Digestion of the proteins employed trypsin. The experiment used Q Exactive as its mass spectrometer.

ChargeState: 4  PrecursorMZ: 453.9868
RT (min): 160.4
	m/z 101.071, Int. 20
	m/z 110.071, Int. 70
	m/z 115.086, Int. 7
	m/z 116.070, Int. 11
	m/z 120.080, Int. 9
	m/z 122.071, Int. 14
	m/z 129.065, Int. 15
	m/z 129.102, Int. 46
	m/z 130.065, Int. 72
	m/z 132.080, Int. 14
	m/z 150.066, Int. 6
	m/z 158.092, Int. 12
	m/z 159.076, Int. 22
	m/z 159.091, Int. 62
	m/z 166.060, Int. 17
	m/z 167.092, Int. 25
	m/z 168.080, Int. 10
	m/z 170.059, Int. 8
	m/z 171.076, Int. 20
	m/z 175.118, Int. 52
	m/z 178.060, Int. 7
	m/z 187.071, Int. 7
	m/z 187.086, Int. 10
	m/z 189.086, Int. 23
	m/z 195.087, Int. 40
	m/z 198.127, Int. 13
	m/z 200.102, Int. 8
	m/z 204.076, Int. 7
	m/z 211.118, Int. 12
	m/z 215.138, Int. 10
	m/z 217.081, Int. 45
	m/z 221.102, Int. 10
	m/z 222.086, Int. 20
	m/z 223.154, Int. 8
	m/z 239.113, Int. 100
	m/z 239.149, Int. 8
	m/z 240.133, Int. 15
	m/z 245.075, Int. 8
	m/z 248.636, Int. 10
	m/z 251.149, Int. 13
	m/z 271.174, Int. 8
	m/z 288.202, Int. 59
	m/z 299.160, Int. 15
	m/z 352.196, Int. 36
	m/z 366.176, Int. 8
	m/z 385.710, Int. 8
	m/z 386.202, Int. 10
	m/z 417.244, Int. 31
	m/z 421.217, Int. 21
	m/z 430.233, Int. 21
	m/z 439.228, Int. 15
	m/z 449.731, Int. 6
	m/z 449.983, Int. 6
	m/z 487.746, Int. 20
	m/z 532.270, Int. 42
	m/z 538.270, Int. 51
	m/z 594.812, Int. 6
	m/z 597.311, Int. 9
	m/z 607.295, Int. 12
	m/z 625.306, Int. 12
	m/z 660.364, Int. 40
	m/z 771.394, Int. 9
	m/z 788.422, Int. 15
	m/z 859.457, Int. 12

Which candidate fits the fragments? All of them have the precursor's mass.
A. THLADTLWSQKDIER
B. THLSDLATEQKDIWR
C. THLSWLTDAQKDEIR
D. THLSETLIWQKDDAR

Answer: C

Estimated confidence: almost certain
Ions assigned: 101.071 Imm-Q; 110.071 Imm-H; 158.092 y1-NH3; 159.076 DA-CO internal; 159.091 Imm-W; 175.118 y1; 187.071 DA internal; 189.086 TD-CO internal; 200.102 AQ internal; 211.118 a2; 215.138 LT internal; 217.081 TD internal; 221.102 b2-H2O; 223.154 HL-CO internal; 239.113 b2; 245.075 DE internal; 251.149 HL internal; 271.174 y2-NH3; 288.202 y2; 352.196 b3; 385.710 y6-H2O^2; 386.202 y6-NH3^2; 417.244 y3; 421.217 b4-H2O; 430.233 y7^2; 439.228 b4; 449.731 p-NH3^4; 449.983 p-NH3^4 isotope; 487.746 y8^2; 532.270 y4; 538.270 y9^2; 594.812 y10^2; 597.311 a5; 607.295 b5-H2O; 625.306 b5; 660.364 y5; 771.394 y6-NH3; 788.422 y6; 859.457 y7